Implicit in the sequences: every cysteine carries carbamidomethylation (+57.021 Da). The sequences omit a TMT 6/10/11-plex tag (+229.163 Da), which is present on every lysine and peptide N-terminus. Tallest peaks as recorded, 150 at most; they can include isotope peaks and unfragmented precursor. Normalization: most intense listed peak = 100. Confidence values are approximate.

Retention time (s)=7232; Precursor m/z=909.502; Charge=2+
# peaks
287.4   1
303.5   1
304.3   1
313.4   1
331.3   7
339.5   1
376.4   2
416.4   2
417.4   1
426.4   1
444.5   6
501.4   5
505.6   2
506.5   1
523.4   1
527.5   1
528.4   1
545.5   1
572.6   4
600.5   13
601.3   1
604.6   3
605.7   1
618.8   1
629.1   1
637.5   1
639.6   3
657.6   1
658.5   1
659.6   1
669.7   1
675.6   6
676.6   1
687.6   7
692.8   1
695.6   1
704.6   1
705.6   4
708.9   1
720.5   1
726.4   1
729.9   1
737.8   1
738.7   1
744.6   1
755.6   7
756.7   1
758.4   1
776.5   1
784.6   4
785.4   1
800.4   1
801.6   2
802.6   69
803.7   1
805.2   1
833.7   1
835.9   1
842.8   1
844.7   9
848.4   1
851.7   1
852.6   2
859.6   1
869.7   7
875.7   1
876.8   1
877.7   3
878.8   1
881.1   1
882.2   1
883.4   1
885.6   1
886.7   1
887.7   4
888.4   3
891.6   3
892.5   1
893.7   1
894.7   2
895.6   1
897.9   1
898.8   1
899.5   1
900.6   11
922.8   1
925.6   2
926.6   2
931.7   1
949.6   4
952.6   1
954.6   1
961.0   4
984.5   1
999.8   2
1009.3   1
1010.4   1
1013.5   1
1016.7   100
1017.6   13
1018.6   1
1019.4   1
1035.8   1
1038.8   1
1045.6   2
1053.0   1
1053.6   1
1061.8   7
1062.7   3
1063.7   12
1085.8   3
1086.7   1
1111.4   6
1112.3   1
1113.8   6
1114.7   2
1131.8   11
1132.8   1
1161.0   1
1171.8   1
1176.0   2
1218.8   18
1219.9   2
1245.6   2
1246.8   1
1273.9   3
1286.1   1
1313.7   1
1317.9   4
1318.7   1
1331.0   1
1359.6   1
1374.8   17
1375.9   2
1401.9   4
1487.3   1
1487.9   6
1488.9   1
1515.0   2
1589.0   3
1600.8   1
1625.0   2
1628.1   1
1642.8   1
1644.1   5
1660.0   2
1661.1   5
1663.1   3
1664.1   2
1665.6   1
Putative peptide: TIGVSN(+0.98)FNPLQIER (confidence 0.99)
Formula: C78[13C]4H133N20[15N]O25
Monoisotopic mass: 1816.9886 Da
Explained intensity: 67%
Bond coverage: 11 of 13
Species: Mus musculus
Peaks accounted for: y8+ (1016.7) | b6+ (802.6) | y10+ (1218.8) | y12+ (1374.8) | y8+ 13C (1017.6) | b4+ (600.5) | b8+ (1063.7) | y9+ (1131.8) | prec-H2O++ (900.6) | b5+ (687.6) | y7+ (869.7) | b1+ (331.3) | y6+ (755.6) | y13+ (1487.9) | b2+ (444.5) | y9-H2O+ (1113.8) | b3+ (501.4) | b13+ (1644.1) | b11+ (1401.9) | a4+ (572.6) | b7+ (949.6) | b6-H2O+ (784.6) | y11+ (1317.9) | b10+ (1273.9) | y7-NH3+ (852.6) | y10+ 13C (1219.9) | y12+ 13C (1375.9) | b6+ 13C (803.7) | b6-H2O+ 13C (785.4) | y9+ 13C (1132.8) | y13+ 13C (1488.9) | y6+ 13C (756.7)

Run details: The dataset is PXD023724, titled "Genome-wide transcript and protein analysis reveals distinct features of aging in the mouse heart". Sample organism: Mus musculus. Experimental condition: strain: Diversity Outbred; material: heart; mixed in run: 10 mice of ages 6, 12 and 18 months, both sexes. enzyme=trypsin. Recorded with CID fragmentation (instrument: Orbitrap Fusion). Fragment masses are of low resolution, good to about 0.5 m/z.